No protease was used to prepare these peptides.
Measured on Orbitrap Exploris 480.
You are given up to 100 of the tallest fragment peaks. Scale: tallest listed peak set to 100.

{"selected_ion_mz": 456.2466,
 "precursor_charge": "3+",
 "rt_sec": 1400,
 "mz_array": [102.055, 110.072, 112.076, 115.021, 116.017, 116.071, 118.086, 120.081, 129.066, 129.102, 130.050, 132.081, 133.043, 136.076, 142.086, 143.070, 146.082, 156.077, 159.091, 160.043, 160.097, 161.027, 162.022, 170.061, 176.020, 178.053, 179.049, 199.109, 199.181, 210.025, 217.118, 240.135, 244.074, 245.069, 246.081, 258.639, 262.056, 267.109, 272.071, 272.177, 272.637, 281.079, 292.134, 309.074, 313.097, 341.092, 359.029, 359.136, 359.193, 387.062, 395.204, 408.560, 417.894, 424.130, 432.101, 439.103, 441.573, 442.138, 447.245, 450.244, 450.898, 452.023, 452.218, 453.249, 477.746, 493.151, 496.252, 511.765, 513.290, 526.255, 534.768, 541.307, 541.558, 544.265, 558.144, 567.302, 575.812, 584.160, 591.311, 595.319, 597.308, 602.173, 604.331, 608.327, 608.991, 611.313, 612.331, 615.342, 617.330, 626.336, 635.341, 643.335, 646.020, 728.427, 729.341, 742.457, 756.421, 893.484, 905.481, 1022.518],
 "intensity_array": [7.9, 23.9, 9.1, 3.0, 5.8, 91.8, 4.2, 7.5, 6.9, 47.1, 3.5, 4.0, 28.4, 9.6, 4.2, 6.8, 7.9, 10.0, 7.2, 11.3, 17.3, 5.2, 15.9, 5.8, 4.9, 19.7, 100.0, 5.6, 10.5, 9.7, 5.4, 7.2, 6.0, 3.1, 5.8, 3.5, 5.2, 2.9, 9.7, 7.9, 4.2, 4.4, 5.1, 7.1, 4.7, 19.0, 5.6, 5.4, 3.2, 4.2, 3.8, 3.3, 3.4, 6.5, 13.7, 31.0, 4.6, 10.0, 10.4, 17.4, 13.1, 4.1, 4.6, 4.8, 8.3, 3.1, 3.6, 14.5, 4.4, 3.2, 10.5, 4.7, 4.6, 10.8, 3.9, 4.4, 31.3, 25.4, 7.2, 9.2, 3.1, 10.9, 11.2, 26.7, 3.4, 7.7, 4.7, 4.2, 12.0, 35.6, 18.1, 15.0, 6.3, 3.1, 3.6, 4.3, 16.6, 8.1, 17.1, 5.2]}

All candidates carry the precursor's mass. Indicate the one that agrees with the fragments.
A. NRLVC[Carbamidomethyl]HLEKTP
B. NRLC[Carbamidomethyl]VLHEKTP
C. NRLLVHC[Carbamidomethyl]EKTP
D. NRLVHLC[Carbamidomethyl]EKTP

B. Compare the matched b and y ions: 9 for A, 13 for B, 8 for C and 8 for D.

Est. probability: 0.99
Ions assigned:
  116.071 y1
  217.118 y2
  611.313 y5
  544.265 b4
  272.637 b4 2+
  643.335 b5
  756.421 b6
  893.484 b7
  447.245 b7 2+
  1022.518 b8
  511.765 b8 2+
  575.812 b9 2+
  626.336 b10 2+
  199.109 y2-H2O
  526.255 b4-H2O
  567.302 b9-NH3 2+
  617.330 b10-H2O 2+
  615.342 a5
  728.427 a6
  450.244 p-H2O 3+
  359.193 internal EKT
  395.204 internal HEK
  496.252 internal HEKT
  102.055 E immonium
  110.072 H immonium
  133.043 C(cam) immonium